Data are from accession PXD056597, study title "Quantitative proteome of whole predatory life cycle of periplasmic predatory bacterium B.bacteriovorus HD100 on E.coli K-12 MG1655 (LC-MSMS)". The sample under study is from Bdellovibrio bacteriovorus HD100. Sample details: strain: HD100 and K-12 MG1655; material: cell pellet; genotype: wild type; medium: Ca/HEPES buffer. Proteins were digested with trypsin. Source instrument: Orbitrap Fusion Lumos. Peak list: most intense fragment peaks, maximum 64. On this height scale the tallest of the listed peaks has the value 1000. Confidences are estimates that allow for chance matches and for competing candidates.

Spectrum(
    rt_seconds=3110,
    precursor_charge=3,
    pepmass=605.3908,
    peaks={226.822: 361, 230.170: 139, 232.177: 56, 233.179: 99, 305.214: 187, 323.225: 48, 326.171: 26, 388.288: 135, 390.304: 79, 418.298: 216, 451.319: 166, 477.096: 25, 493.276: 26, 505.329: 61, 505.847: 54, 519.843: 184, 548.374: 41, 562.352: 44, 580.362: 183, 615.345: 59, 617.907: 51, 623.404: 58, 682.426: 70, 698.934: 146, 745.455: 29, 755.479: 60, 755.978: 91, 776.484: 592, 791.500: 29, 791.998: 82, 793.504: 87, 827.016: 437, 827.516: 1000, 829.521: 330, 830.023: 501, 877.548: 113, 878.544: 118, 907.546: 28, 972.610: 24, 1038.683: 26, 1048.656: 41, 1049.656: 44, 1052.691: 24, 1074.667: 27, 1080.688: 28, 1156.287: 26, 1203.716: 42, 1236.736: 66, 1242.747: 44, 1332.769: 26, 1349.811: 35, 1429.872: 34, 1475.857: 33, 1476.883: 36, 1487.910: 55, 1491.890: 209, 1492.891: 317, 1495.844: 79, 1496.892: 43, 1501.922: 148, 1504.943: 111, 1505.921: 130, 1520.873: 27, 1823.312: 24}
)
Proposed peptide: (tmtpro)-LSTK(tmtpro)PVEK(tmtpro) [80%] or (tmtpro)-ISTK(tmtpro)PVEK(tmtpro) [20%]
The I/L forms fit the peaks equally well.
Identified fragments (top candidate):
m/z 305.214: intact tag
m/z 326.171: internal PVE
m/z 390.304: a1+
m/z 418.298: b1+
m/z 451.319: y1+
m/z 505.329: b2+
m/z 519.843: b4++
m/z 562.352: y2-H2O+
m/z 580.362: y2+
m/z 617.907: b6++
m/z 682.426: b7++
m/z 698.934: y7++
m/z 776.484: y4+
m/z 1038.683: b4+